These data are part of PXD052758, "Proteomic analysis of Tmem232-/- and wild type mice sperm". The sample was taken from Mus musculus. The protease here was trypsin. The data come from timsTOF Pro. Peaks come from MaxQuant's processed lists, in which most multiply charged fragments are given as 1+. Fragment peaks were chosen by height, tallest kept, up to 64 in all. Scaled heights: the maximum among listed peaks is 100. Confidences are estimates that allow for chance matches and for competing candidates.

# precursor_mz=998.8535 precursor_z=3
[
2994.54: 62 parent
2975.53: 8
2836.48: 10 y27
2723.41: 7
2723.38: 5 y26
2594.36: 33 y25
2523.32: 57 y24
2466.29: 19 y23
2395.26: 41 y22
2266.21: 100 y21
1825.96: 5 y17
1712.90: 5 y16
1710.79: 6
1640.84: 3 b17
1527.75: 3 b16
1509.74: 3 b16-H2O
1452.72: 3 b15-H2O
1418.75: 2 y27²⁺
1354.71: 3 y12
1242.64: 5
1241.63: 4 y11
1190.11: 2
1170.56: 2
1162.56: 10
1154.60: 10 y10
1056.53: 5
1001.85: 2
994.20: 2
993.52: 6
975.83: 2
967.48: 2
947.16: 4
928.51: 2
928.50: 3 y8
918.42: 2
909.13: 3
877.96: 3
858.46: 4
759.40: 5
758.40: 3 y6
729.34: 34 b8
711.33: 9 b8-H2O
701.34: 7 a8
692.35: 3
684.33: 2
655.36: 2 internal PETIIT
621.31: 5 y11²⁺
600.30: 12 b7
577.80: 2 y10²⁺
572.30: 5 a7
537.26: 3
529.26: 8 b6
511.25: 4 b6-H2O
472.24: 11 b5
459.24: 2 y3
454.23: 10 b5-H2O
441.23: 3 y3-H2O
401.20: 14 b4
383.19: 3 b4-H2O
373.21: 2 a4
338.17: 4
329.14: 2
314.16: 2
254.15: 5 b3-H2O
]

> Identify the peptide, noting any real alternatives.
ASLEAGAEPETIITSGLISPEGLAIDHFR (confident, 99%)

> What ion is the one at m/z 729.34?
The signal at m/z 729.34 is annotated b8: the first 8 residues (ASLEAGAE), charge 1+.

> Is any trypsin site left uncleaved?
No, none.

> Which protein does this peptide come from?
Nidogen-2 (Nid2, O88322), residues 1197 to 1225; it is shared, with other genes numbering 1.